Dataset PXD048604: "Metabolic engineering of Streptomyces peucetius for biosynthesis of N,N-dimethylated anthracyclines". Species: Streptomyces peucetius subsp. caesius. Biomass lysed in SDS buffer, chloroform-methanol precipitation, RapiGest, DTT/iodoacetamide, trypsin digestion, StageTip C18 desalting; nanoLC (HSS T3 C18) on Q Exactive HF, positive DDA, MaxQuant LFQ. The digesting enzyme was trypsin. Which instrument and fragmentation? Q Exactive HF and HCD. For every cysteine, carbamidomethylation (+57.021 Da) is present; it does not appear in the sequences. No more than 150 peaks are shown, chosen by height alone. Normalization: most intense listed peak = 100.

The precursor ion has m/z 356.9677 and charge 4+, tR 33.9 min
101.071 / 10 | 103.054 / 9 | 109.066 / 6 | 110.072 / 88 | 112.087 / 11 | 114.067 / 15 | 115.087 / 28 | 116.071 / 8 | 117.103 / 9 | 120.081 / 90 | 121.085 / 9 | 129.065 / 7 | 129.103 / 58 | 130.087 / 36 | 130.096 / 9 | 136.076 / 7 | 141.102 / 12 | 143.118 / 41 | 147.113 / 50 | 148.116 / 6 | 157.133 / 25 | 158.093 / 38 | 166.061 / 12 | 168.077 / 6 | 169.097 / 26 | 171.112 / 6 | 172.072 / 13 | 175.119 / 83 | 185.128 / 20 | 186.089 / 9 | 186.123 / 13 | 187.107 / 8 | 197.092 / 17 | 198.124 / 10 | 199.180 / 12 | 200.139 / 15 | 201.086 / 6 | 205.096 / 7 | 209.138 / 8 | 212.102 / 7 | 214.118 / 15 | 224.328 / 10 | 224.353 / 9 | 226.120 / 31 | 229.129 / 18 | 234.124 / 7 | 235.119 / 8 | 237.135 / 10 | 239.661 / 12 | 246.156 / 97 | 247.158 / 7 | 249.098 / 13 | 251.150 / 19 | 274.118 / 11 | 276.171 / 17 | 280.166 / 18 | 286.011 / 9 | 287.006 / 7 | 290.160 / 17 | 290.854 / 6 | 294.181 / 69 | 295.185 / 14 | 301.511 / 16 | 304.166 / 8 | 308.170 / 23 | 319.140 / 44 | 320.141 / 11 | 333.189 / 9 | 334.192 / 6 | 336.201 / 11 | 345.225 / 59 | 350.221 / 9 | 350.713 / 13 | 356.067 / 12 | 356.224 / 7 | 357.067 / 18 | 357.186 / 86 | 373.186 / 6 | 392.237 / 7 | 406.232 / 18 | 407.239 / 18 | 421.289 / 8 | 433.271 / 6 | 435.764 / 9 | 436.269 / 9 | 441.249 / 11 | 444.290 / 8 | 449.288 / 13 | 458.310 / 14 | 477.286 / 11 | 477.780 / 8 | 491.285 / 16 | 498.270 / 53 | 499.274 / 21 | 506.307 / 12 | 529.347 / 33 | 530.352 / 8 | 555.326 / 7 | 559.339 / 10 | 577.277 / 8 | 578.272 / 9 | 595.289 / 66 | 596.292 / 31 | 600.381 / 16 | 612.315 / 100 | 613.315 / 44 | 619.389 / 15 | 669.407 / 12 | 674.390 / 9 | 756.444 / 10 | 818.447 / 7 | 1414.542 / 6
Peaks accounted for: y2 (246.156) | immonium H (110.072) | y1 (175.119) | y3 (345.225) | a2 (143.118) | y1-NH3 (158.093) | b3 (308.170) | b4 (407.239) | y2-NH3 (229.129) | b3-H2O (290.160) | b9++ (491.285) | b6 (619.389) | internal IHVV (449.288) | b5 (506.307) | y6 (669.407) | immonium R-NH3 (112.087) | internal HVV (336.201) | y10++ (559.339) | immonium Q (101.071) | b7 (756.444) | y4 (444.290) | y5-NH3 (555.326) | y2 13C (247.158) | b2 (171.112)
Best candidate: GIHVVIHPQVVAR [almost certain, 99%]
Modified residues: none
Chemical formula: C65H109N21O15
Error: +0.3 ppm
Backbone bonds with an ion: 10 of 12
Protein match: NAD-glutamate dehydrogenase (OGH68_13615, A0ABY6I991)
Residues: 132-144
Taxon: Streptomyces peucetius
Neutral mass: 1423.842 Da